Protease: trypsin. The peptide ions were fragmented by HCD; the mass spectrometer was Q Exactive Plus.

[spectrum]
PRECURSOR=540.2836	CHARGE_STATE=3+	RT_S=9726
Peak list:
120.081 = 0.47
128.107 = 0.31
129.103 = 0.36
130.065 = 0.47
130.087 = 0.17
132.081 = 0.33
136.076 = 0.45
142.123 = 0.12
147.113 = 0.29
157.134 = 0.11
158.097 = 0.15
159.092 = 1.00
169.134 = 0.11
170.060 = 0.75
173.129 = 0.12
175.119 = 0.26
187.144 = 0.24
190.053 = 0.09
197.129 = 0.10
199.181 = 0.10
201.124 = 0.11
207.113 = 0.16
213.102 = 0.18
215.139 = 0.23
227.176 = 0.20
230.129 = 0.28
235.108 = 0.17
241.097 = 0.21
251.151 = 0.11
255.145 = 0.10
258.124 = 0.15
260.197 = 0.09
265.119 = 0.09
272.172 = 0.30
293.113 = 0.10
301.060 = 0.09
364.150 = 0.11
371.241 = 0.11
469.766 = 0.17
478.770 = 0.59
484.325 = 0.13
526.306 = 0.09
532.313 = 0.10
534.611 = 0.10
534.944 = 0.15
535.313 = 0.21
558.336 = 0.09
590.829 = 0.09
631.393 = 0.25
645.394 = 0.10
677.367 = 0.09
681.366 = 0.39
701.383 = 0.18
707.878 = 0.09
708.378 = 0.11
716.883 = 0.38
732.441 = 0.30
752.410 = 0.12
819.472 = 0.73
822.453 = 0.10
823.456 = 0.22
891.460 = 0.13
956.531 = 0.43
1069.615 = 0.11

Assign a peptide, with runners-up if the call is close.
WAYEIHSTFLVPR
How sure: 0.99

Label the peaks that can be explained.
175.12 is y1 +R, 272.17 is y2 +P, 371.24 is y3 +V, 484.33 is y4 +L, 631.39 is y5 +F, 732.44 is y6 +T, 819.47 is y7 +S, 956.53 is y8 +H, 478.77 is y8++, 1069.62 is y9 +I, 535.31 is y9++, 681.37 is y11++ +YE, 716.88 is y12++ +A, 258.12 is b2 +WA, 255.15 is y2-NH3, 469.77 is y8-H2O++, 526.31 is y9-H2O++, 590.83 is y10-H2O++, 707.88 is y12-H2O++, 230.13 is a2, 534.61 is p-NH3+++, 169.13 is VP-CO internal, 197.13 is VP internal, 207.11 is AY-CO internal, 235.11 is AY internal, 251.15 is IH internal, 265.12 is YE-CO internal, 293.11 is YE internal, 364.15 is AYE internal, 120.08 is F immonium, 136.08 is Y immonium, 159.09 is W immonium, 534.94 is p-NH3+++ 13C, 708.38 is y12-H2O++ 13C

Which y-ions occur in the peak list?
y1, y2, y3, y4, y5, y6, y7, y8, y9, y11 and y12.

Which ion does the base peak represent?
m/z 159.092 is W immonium: the immonium ion of tryptophan.

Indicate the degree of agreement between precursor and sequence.
The m/z calculates to 540.2841, so the error is -0.9 ppm.